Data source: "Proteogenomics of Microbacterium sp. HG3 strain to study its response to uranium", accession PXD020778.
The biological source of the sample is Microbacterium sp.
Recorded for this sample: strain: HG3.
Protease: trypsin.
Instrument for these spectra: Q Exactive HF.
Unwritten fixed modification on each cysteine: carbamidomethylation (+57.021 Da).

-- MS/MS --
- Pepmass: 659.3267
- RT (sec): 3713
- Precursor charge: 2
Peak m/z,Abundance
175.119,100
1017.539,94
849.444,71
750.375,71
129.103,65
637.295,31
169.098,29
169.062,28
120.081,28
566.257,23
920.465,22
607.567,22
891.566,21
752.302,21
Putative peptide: EGNPAVLADFER - 99%
Modifications: none; Formula: C57H88N16O20; Calculated monoisotopic mass: 1316.6361 Da; Explained intensity: 76%; Bonds covered: 6 of 11; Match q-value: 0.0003; Source protein: SDR family NAD(P)-dependent oxidoreductase (NMQ05_16210, A0ACD4B5D3); Location: 96-107; Observed mass: 1316.639 Da
Assignments: y1+ = 175.119; y4+ = 566.257; y5+ = 637.295; y6+ = 750.375; y7+ = 849.444; y9+ = 1017.539; b2-H2O+ = 169.062; internal PA = 169.098; immonium F = 120.081